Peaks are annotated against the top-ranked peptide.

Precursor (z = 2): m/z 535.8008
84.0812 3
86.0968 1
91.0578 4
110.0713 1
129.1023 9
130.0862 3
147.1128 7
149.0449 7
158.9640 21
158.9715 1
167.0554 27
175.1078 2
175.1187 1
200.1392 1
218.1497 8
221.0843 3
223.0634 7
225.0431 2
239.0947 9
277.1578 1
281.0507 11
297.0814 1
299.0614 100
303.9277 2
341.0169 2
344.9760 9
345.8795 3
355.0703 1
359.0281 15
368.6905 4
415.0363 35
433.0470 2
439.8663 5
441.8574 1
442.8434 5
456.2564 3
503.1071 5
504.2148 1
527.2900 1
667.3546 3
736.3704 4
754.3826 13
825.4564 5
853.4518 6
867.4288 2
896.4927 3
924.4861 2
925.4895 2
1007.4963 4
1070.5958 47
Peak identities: 147.11 y1+, 218.15 y2+, 456.26 b4+, 277.16 b5++, 667.35 b6+, 754.38 b7+, 853.45 b8+, 924.49 b9+, 129.10 y1-H2O+, 130.09 y1-NH3+, 200.14 y2-H2O+, 736.37 b7-H2O+, 368.69 b7-H2O++, 825.46 a8+, 896.49 a9+, 527.29 parent-NH3++, 1070.60 parent+, 84.08 imm(K-NH3), 925.49 b9+ 13C
Leading candidate: REVAPNSVAK
Estimated confidence: fairly high
PTMs: none
Precursor error: -0.9 ppm
Bond coverage: 6 of 9
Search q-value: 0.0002
Source protein: Proteasome subunit beta (psmB1, A0A060HGL0)
Location: 80-89
Order not fixed by the main ion series: R1-A4

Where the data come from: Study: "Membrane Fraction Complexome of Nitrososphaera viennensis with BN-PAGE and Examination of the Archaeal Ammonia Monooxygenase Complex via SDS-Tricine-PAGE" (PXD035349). The sample is from Nitrososphaera viennensis EN76. Sample details: strain: EN76; material: membrane fraction; medium: freshwater medium with ammonium chloride and pyruvate; setting: continuous bioreactor culture; extract: n-dodecyl-beta-D-maltoside solubilised membrane proteins, gel bands. The proteins underwent trypsin digestion. Source instrument: Q Exactive HF. Note that fragments of known charge are reported as if singly charged.